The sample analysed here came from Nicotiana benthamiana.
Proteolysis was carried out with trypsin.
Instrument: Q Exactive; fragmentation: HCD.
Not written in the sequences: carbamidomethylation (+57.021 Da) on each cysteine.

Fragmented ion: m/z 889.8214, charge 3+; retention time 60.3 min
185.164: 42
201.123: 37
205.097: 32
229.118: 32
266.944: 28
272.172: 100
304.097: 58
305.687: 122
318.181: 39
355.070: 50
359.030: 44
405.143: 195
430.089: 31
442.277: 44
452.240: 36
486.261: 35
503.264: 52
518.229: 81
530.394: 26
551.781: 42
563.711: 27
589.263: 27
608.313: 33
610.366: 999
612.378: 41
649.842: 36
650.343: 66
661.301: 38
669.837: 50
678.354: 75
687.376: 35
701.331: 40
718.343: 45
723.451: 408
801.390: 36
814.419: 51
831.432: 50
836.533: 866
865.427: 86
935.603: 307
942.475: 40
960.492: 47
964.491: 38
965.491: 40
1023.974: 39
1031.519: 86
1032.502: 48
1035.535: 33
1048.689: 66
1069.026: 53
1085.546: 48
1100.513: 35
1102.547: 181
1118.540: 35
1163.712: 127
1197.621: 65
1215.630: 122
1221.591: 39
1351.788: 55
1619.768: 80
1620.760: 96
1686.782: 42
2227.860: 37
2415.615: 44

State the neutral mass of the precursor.
The m/z less the proton mass (1.00728), all multiplied by 3, is 2666.442 Da.

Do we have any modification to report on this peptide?
None.

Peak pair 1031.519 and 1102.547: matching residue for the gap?
The separation is 71.028, consistent with alanine (A) at residue mass 71.037.

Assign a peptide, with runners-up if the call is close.
GFLGQSQLEAALTGMDLVIIPAGIPR
Match probability: 0.99

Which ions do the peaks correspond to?
y2 (272.17), y4 (442.28), y6 (610.37), y6(2+) (305.69), y7 (723.45), y8 (836.53), y9 (935.60), y10 (1048.69), y11 (1163.71), y13 (1351.79), b2 (205.10), b3 (318.18), b5 (503.26), b7 (718.34), b8 (831.43), b10 (1031.52), b11 (1102.55), b12 (1215.63), b16 (1619.77), b7-NH3 (701.33), b8-NH3 (814.42), b9-H2O (942.48), b12-H2O (1197.62), internal DL-CO (201.12), internal DL (229.12), internal GMD (304.10), internal TGMD (405.14), b16+i (1620.76)

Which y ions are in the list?
y2, y4, y6, y7, y8, y9, y10, y11 and y13.

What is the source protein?
malate dehydrogenase (LOC107797501, A0A1S4AGW0, Nicotiana tabacum), residues 100 to 125.